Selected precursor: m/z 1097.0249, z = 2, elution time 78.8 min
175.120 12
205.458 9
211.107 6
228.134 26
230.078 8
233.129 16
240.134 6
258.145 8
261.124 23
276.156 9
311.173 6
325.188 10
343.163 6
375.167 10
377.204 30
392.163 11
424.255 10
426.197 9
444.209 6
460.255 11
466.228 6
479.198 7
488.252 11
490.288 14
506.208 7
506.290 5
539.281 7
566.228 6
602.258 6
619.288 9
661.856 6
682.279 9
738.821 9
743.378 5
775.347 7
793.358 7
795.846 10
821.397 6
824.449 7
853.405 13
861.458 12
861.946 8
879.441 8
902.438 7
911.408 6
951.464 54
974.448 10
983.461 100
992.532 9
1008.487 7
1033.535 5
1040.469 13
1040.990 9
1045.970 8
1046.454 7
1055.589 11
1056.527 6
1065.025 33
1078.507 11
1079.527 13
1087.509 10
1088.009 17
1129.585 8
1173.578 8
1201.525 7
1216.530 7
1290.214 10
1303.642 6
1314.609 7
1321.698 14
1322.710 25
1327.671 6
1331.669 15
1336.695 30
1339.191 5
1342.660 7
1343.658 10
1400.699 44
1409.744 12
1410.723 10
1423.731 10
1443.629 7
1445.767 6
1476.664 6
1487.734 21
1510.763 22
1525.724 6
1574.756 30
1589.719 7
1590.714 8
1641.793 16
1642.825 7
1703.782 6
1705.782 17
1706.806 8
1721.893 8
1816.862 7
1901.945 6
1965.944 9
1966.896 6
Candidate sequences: {"INPYMSSPC(pam)HIEM(ox)ILTEK": 0.90}
Elemental formula: C95H153N23O30S3
Theoretical neutral mass: 2192.0316 Da
Intensity explained: 64%
Bonds covered: 16 of 17
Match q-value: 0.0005
Measured neutral mass: 2192.035 Da
Order taken from the database: E17-K18
Peak assignments: 276.156 -> y2; 377.204 -> y3; 490.288 -> y4; 879.441 -> y7; 992.532 -> y8; 1129.585 -> y9; 1303.642 -> y10; 1400.699 -> y11; 1487.734 -> y12; 1574.756 -> y13; 1705.782 -> y14; 853.405 -> y14++; 1965.944 -> y16; 983.461 -> y16++; 1040.469 -> y17++; 228.134 -> b2; 325.188 -> b3; 488.252 -> b4; 619.288 -> b5; 793.358 -> b7; 1201.525 -> b10; 1314.609 -> b11; 1443.629 -> b12; 795.846 -> b13++; 1703.782 -> b14; 1816.862 -> b15; 258.145 -> y2-H2O; 1336.695 -> y11-CH4SO; 1423.731 -> y12-CH4SO; 1510.763 -> y13-CH4SO; 1641.793 -> y14-CH4SO; 951.464 -> y16-CH4SO++; 974.448 -> y16-H2O++; 1008.487 -> y17-CH4SO++; 211.107 -> b2-NH3; 602.258 -> b5-NH3; 775.347 -> b7-H2O; 1046.454 -> b9-H2O; 460.255 -> a4; 1065.025 -> p-CH4SO++; 1088.009 -> p-H2O++; 233.129 -> int PY-CO; 261.124 -> int PY; 375.167 -> int NPY; 392.163 -> int PYM; 479.198 -> int PYMS; 506.208 -> int NPYM; 566.228 -> int PYMSS

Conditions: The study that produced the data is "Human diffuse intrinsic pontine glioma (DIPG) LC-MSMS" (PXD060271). Sampled organism(s): Homo sapiens. Experimental condition: material: cells; extract: anti-Flag immunoprecipitation. Cleavage enzyme: trypsin. MS instrument: Q Exactive HF | fragmentation: HCD.